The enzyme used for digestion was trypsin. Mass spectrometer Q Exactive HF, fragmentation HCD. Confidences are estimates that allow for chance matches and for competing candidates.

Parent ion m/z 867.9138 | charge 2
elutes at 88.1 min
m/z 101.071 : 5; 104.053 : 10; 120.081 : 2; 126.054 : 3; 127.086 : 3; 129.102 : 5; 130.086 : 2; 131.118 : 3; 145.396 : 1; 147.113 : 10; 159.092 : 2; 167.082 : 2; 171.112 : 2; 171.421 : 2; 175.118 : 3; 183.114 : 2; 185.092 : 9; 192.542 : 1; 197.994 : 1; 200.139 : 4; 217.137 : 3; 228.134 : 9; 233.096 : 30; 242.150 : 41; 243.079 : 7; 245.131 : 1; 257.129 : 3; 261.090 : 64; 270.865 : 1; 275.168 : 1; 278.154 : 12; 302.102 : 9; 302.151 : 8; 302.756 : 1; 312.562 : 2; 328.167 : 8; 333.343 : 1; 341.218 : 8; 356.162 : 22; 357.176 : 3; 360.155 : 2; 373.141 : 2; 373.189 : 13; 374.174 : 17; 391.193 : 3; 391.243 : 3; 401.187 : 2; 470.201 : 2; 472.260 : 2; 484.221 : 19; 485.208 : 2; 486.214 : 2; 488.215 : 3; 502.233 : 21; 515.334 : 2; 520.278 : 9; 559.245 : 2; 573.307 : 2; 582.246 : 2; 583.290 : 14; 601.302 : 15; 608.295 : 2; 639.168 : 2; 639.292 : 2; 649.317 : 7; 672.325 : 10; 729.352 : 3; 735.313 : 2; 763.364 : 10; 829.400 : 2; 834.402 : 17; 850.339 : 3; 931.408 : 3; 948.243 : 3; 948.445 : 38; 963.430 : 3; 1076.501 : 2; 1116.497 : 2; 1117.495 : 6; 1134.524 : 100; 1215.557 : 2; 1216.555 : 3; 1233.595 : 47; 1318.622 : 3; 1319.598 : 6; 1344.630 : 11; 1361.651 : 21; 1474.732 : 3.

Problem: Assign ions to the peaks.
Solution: y1 = 147.113, y2 = 278.154, y4 = 520.278, y5 = 649.317, y6 = 763.364, y7 = 834.402, y8 = 948.445, y9 = 1134.524, y10 = 1233.595, y11 = 1361.651, y12 = 1474.732, b2 = 261.090, b3 = 374.174, b4 = 502.233, b5 = 601.302, b10 = 1215.557, y1-H2O = 129.102, y1-NH3 = 130.086, y9-NH3 = 1117.495, y10-NH3 = 1216.555, y10-H2O 2+ = 608.295, y11-NH3 = 1344.630, y11-H2O 2+ = 672.325, y12-NH3 2+ = 729.352, b2-H2O = 243.079, b3-H2O = 356.162, b4-H2O = 484.221, b4-NH3 = 485.208, b5-H2O = 583.290, a2 = 233.096, a5 = 573.307, int QV-CO = 200.139, int MI-CO = 217.137, int QV = 228.134, int IQ = 242.150, int MI = 245.131, int IQV = 341.218, int MIQ = 373.189, imm. Q = 101.071, imm. M = 104.053, imm. W = 159.092

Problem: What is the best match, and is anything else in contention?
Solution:
- EMIQVWNANEELMK	confident
Likely also present: GLMIGNALLDDETDQK/2 at m/z 866.92, with b2 = 171.112, b3 = 302.151, b5 = 472.260, y6 = 735.313, y7 = 850.339, y8 = 963.430